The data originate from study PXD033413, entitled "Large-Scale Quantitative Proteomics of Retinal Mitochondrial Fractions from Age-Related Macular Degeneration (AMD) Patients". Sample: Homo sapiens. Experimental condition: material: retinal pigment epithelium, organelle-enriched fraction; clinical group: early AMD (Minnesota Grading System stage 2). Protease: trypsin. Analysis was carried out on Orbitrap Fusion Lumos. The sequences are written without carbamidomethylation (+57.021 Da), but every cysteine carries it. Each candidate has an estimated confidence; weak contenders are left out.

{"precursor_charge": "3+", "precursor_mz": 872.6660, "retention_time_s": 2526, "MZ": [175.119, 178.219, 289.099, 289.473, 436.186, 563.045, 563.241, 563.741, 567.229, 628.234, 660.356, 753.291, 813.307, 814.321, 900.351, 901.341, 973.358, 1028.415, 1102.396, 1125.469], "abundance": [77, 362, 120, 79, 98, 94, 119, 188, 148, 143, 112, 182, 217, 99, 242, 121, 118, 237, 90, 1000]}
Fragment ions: 289.099 -> int(QC); 436.186 -> y3; 563.241 -> y10++; 567.229 -> y4; 628.234 -> b5; 753.291 -> y6; 813.307 -> b7; 900.351 -> y7; 973.358 -> b8; 1028.415 -> y9; 1125.469 -> y10
Peptide: GHCLCGQCQCTEPGAFGEMCEK (prob. 90%)
Modified residues: only the fixed ones; Elemental formula: C102H158N32O37S6; Monoisotopic mass: 2614.9790 Da; Precursor error: -1.1 ppm; Share of listed intensity explained: 68%; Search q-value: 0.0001; From protein: Integrin beta-5 (ITGB5, P18084); Protein positions: 606-627